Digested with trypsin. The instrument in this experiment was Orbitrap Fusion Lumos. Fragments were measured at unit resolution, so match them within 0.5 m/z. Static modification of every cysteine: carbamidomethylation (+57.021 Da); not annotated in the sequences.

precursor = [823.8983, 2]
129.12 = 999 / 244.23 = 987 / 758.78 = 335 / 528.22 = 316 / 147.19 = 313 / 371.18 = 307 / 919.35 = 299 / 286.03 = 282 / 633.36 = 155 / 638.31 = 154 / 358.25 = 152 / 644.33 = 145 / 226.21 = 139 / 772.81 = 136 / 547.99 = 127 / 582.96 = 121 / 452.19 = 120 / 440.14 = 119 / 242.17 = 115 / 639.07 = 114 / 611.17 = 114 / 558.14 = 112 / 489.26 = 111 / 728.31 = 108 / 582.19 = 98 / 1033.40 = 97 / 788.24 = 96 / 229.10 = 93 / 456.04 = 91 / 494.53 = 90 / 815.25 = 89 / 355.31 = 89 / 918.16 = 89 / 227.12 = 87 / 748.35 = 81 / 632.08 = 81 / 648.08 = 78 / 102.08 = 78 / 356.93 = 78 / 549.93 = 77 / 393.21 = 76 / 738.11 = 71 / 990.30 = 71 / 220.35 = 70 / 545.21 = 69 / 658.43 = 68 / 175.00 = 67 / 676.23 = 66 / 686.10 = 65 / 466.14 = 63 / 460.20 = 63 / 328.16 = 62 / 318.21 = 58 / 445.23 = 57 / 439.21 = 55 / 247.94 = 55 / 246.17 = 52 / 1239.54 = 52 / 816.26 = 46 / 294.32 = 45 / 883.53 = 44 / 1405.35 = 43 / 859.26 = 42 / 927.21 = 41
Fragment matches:
mz,ion
129.12,y1-H2O
147.19,y1
226.21,y2-H2O
242.17,b2
244.23,y2
371.18,b3
460.20,y8(2+)
528.22,y5
582.19,y10(2+)
728.31,b6
788.24,y7
859.26,b7
919.35,y8
990.30,b8
1033.40,y9
Possible peptides:
* LKENENMMEGNLPK (confidence 0.99)
Modifications: none
Molecular formula: C68H115N19O24S2
Calculated mass: 1645.7804 Da
Precursor mass error: +1.0 ppm
Neutral mass: 1645.782 Da
Order not shown by the fragments: L1-K2, G10-L12